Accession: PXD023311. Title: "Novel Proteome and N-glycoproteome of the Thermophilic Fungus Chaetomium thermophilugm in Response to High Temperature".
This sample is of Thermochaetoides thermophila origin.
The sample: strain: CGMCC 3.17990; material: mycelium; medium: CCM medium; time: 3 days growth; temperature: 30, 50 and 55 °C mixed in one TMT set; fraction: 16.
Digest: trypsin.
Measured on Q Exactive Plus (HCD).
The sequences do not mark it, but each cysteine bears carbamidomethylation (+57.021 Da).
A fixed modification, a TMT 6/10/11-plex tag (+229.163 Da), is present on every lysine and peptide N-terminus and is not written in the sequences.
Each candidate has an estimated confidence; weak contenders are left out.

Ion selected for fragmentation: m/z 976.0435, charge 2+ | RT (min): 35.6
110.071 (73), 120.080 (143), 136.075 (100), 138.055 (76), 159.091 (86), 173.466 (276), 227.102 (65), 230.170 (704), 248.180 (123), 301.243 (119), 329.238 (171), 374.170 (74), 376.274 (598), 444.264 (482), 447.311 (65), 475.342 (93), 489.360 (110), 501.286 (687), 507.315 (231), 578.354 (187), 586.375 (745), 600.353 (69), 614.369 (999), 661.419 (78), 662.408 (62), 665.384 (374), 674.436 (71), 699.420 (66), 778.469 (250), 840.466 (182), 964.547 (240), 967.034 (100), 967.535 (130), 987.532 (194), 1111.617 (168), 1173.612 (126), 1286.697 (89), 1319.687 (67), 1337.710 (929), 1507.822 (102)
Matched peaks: 376.27 y1 +K, 507.32 y2 +M, 578.35 y3 +A, 665.38 y4 +S, 778.47 y5 +L, 964.55 y6 +W, 1111.62 y7 +F, 1337.71 y9 +PE, 1507.82 y11 +GI, 329.24 b1 +V, 444.26 b2 +N(deam), 501.29 b3 +G, 614.37 b4 +I, 840.47 b6 +PE, 987.53 b7 +F, 1173.61 b8 +W, 1286.70 b9 +L, 301.24 a1, 586.38 a4, 967.03 precursor-H2O++, 967.54 precursor-NH3++, 227.10 internal PE, 374.17 internal PEF, 120.08 Imm-F, 159.09 Imm-W, 230.17 intact tag
Top candidate: VN(deam)GIPEFWLSAMK, confident
Modified residues: deamidation on N2; Precursor error: +1.7 ppm; Intensity explained: 86%; Backbone bonds with an ion: 11 of 12; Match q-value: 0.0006; Taxon: Chaetomium thermophilum